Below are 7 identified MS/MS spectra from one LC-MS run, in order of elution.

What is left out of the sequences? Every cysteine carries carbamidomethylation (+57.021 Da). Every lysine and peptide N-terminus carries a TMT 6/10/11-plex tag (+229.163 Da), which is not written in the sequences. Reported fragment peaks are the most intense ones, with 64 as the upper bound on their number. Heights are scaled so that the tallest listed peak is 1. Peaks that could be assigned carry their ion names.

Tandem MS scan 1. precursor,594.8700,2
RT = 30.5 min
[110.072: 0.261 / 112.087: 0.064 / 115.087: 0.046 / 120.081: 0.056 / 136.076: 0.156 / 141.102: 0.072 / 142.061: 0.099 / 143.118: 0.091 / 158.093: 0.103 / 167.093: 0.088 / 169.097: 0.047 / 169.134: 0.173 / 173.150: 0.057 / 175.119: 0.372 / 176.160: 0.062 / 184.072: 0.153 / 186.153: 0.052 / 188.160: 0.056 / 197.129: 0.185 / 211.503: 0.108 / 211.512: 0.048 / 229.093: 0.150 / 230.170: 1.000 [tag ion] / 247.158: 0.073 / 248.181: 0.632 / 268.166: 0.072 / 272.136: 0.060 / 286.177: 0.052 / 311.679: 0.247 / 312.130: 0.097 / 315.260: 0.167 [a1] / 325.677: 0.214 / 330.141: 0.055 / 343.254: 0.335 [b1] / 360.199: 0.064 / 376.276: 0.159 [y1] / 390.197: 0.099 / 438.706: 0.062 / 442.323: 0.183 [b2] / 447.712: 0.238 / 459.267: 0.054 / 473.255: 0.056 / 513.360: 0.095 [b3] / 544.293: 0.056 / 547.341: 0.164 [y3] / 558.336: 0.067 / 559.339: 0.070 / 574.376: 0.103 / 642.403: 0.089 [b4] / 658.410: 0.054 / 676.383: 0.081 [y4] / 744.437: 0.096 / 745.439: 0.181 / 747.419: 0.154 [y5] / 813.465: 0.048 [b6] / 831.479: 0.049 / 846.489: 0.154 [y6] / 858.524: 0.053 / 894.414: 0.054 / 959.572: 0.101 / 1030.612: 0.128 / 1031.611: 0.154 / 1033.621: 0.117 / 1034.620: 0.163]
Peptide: LVAEGNK (confidence 0.99)

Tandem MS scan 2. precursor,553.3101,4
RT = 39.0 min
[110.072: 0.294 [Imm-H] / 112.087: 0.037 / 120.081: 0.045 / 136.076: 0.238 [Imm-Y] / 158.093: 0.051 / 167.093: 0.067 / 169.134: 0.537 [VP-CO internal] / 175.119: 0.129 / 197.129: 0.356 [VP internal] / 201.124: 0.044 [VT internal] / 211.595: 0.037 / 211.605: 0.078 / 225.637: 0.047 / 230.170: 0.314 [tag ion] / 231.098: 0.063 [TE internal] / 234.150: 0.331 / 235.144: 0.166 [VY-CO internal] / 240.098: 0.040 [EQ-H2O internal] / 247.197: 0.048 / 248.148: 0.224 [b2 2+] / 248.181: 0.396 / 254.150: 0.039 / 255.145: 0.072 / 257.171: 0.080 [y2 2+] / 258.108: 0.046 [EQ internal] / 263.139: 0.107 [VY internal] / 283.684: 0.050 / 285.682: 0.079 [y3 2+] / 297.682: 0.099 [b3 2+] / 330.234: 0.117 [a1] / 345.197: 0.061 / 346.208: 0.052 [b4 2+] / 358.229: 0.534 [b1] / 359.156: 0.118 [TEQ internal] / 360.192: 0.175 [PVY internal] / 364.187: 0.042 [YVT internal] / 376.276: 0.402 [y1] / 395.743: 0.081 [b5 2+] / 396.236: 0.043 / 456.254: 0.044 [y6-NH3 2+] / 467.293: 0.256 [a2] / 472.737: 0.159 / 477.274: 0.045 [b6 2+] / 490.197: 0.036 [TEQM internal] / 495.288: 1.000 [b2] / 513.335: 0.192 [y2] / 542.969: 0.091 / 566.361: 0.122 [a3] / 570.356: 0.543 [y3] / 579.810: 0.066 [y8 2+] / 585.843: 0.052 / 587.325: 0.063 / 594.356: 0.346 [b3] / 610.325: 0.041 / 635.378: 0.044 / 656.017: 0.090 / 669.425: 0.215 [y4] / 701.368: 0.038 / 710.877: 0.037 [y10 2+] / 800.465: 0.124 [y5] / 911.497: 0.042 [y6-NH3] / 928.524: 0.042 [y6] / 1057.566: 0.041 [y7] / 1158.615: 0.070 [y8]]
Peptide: QHVPVYVTEQMVGHK (confidence 0.99)

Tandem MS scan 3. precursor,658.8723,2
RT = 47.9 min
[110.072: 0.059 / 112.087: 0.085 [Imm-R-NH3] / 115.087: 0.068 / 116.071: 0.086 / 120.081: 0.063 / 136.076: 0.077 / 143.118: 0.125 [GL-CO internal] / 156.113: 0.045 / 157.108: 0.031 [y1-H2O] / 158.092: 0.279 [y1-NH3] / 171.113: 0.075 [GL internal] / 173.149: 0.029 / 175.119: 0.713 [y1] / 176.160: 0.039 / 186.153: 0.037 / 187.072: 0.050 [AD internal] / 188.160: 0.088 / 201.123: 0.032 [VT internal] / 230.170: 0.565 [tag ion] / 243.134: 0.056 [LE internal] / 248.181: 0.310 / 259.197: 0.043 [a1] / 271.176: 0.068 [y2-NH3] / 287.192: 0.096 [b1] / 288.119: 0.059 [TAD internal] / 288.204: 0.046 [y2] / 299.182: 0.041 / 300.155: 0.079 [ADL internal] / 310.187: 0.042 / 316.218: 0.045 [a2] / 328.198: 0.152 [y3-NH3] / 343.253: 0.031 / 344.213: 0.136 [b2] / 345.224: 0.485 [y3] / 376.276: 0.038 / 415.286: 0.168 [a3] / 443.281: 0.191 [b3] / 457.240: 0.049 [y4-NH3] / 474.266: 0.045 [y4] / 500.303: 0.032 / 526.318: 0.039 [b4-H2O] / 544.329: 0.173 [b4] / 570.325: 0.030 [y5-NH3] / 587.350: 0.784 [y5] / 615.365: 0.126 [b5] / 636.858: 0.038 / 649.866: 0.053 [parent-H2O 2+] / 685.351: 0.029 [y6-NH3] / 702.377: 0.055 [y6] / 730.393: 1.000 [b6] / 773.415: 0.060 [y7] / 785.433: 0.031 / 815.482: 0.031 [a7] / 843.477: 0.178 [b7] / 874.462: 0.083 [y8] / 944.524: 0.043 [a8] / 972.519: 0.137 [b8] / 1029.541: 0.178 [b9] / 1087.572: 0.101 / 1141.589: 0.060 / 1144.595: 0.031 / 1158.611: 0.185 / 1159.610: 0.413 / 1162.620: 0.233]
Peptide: GGVTADLEGLR (confidence 0.99)

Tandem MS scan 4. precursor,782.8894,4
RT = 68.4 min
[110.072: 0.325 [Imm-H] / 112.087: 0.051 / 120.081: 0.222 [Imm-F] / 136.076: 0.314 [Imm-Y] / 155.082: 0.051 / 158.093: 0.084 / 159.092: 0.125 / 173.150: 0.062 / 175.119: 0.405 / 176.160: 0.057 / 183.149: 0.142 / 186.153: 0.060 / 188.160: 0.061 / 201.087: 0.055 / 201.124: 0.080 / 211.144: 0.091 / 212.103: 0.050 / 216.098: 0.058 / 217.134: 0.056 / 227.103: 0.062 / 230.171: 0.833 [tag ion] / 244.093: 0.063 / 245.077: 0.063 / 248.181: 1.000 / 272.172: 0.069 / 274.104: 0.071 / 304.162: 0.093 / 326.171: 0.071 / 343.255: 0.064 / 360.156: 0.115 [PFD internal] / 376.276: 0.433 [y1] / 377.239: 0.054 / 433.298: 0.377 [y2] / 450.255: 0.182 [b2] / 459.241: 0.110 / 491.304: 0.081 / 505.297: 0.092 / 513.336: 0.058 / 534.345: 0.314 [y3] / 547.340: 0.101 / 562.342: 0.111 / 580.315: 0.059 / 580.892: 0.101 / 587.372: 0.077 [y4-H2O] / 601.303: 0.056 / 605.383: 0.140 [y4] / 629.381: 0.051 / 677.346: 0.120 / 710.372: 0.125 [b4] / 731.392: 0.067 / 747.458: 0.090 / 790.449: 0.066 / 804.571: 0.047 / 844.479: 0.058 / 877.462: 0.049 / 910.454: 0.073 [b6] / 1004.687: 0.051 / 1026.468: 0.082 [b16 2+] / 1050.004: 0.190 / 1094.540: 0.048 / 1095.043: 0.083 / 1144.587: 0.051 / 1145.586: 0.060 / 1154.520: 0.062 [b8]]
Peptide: GYPYAEEDQVGYHAQNPFDLATGK (confidence 0.90)

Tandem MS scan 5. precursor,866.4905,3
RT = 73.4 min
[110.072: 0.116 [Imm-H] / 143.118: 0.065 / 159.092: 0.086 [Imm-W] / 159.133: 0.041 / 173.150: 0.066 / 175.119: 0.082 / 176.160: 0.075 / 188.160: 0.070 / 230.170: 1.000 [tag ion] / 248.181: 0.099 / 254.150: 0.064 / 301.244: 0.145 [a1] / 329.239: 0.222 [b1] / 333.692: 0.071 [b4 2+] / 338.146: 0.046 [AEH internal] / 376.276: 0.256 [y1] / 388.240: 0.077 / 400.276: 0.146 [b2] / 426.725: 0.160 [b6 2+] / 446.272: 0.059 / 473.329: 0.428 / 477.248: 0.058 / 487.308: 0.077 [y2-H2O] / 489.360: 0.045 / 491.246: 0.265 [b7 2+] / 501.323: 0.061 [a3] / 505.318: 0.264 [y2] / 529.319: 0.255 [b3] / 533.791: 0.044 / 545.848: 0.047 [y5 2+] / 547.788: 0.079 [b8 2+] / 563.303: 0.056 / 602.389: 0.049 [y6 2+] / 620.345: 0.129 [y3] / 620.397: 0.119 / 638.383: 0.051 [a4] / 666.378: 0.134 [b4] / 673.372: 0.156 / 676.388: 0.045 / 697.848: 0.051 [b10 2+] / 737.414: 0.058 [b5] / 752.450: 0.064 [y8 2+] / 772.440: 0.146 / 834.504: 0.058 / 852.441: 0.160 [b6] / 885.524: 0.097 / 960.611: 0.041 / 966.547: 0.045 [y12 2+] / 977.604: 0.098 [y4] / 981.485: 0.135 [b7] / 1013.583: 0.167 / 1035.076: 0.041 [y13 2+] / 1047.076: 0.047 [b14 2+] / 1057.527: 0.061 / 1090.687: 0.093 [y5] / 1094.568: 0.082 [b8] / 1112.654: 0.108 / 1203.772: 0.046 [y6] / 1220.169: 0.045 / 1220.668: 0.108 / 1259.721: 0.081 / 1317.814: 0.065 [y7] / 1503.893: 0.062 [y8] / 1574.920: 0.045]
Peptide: VAEHADEIWNLLKDEK (confidence 0.99)
Another precursor seems to contribute: GTVGEVLQVFPK, charge 2, m/z 866.52; its peaks: b2 = 388.24 | y2 = 473.33 | y3 = 620.40 | b5 = 673.37 | b6 = 772.44 | b7 = 885.52 | y6 = 960.61 | b8 = 1013.58 | b9 = 1112.65 | b10 = 1259.72

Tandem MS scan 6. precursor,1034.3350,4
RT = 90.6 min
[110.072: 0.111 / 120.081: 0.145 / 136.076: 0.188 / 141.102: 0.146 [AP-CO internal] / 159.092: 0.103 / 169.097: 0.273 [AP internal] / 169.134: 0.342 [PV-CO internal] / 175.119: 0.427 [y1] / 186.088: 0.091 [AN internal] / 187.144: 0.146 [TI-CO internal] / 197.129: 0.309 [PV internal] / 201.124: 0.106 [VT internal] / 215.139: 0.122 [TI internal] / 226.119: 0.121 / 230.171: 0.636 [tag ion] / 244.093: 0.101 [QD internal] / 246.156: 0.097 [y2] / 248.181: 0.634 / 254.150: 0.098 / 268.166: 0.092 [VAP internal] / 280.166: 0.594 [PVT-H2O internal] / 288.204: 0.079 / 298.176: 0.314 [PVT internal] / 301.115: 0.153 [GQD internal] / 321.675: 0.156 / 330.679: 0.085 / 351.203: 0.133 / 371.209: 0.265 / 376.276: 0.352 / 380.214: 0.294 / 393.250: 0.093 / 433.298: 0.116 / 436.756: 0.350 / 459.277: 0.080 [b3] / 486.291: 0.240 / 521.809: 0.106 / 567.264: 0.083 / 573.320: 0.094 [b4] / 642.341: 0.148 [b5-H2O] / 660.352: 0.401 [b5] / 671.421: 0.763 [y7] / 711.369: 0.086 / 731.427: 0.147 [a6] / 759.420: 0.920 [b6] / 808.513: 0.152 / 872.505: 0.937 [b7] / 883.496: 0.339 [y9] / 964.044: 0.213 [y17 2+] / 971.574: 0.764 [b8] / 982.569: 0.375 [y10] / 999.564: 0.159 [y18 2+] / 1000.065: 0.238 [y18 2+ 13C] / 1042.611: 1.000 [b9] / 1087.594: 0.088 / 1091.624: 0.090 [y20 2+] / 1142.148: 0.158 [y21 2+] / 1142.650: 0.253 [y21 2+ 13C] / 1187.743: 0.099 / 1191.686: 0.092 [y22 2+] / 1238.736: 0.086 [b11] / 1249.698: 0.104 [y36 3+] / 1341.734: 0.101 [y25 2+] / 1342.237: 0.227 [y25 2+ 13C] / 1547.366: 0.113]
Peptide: TGANSVLVAPVTIGQDVTIAAGSTINKDVPDGALAIAR (confidence 0.99)

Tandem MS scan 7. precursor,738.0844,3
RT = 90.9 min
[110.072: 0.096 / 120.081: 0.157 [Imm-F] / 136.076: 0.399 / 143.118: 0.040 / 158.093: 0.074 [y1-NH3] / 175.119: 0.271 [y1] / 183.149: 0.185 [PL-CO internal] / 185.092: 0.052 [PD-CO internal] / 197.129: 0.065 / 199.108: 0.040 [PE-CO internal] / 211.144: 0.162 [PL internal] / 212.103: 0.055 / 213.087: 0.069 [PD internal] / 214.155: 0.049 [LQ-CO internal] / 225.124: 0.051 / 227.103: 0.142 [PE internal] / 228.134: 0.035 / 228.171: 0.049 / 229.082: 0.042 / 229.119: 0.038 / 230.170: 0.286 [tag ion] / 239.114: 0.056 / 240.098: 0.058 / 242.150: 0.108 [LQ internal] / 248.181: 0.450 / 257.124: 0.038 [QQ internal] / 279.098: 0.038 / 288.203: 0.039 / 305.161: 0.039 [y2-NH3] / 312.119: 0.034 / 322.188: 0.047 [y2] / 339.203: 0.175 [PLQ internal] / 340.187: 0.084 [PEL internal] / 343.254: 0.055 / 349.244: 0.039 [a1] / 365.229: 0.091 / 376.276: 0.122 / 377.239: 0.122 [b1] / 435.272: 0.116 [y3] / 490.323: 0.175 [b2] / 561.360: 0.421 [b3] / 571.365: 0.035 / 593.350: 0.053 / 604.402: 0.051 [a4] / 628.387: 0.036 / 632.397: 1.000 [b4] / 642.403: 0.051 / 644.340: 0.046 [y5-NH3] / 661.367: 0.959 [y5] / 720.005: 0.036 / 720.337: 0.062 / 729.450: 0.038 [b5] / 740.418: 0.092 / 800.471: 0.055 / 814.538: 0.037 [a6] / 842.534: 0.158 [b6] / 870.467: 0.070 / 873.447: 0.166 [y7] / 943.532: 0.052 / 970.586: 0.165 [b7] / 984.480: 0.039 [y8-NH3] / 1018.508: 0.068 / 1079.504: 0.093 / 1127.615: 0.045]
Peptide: FLAAPLQLQQPDPELFR (confidence 0.99)

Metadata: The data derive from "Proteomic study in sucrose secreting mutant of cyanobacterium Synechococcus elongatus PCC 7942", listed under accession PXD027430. Sample source (organism): Synechococcus elongatus PCC 7942 = FACHB-805. Proteomic analysis of a Synechococcus elongatus PCC 7942 strain engineered for inducible sucrose secretion, to see how sucrose export changes the proteome. Samples were TMT-labelled and pooled, so the single run holds several conditions mixed together. Protein pellets digested with trypsin in ammonium bicarbonate/trifluoroethanol after TCEP/iodoacetamide; C18 StageTip cleanup; TMT labelling, pooled, SepPak cleanup; nanoLC C18 125 min gradient; Q Exactive HF-X, top-10 HCD. Recorded for this sample: strain: PCC 7942. Digestion of the proteins employed trypsin.